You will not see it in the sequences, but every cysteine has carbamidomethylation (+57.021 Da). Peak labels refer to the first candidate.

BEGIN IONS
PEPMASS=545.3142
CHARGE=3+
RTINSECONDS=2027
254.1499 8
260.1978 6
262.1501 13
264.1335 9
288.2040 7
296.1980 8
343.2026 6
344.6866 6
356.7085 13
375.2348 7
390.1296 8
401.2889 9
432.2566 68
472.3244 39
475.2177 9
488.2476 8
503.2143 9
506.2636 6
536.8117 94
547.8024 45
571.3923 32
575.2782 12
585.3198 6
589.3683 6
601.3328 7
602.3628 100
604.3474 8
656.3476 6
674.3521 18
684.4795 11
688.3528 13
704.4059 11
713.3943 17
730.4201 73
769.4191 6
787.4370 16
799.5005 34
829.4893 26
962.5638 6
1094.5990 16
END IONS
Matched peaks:
y2 262.15
y7-H2O++ 356.71
y3 375.23
y4 432.26
b5-H2O 488.25
b5 506.26
b6-H2O 601.33
y6 602.36
y7-NH3 713.39
y7 730.42
b8-H2O 787.44
y8 829.49
Ranking:
#1 YGTIALSVVQGIGISR, probable
Modified residues: none; Elemental formula: C73H124N20O22; Precursor mass error: +0.5 ppm; Share of listed intensity explained: 44%; Backbone bonds with an ion: 7 of 15; Protein match: Protein translocase subunit SecY (secY, Q1D755); Precursor neutral mass: 1632.921 Da

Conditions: Sample origin: Myxococcus xanthus DK 1622. The sample: strain: DK1622 background; material: cells. Digestion of the proteins employed trypsin. MS2 spectra: HCD, acquired on Orbitrap Exploris 480.